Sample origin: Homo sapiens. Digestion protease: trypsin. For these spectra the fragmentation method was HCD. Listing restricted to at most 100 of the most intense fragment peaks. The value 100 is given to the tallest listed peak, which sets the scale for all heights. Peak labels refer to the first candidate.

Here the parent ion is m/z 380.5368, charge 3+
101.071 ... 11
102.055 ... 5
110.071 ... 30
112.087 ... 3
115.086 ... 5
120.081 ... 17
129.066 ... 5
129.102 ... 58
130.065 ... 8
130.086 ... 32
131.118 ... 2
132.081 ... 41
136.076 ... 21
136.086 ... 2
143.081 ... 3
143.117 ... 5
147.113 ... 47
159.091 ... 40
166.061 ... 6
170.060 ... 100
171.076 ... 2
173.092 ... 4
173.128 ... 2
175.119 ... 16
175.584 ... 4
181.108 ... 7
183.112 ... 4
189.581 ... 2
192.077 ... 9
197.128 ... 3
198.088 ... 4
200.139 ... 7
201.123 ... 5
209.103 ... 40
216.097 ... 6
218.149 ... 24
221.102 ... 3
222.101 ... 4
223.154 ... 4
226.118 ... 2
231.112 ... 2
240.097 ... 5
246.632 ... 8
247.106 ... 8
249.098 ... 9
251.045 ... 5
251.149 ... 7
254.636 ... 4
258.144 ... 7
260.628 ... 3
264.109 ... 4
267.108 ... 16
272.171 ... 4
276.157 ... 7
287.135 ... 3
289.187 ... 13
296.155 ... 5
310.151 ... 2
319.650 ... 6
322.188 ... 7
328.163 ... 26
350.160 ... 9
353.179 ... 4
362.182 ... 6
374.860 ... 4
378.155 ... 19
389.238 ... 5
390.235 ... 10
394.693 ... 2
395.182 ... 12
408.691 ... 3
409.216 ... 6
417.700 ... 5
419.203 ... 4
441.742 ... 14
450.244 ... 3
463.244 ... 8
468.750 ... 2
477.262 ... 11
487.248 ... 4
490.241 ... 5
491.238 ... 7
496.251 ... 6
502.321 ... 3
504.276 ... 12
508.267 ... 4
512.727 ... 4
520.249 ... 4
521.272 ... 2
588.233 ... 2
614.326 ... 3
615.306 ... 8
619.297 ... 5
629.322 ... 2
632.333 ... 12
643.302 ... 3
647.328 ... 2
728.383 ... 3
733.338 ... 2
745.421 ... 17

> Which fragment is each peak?
Imm-Q 101.07, Imm-H 110.07, y1-H2O 129.10, y1-NH3 130.09, y1 147.11, Imm-W 159.09, y2-H2O 200.14, y2-NH3 201.12, y2 218.15, b4^2 254.64, int(NTA) 287.14, y3 289.19, b5-NH3^2 310.15, int(AHI) 322.19, precursor-NH3^3 374.86, y4 390.24, b3 395.18, b7-NH3^2 417.70, y8^2 441.74, int(AHIQ) 450.24, y9-NH3^2 468.75, y9^2 477.26, y5-NH3 487.25, y5 504.28, b4 508.27, y6-H2O 614.33, y6-NH3 615.31, b5-NH3 619.30, y6 632.33, y7-NH3 728.38, b6-NH3 733.34, y7 745.42

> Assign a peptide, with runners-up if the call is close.
#1 WAHIQNTAAK | very high

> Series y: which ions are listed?
y1, y2, y3, y4, y5, y6, y7, y8 and y9.

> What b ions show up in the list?
b3 and b4.

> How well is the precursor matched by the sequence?
Theoretical m/z = 380.5367, thus error = +0.2 ppm.

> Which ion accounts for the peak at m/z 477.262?
m/z 477.262: y9^2, the last 9 residues (AHIQNTAAK), charge 2+.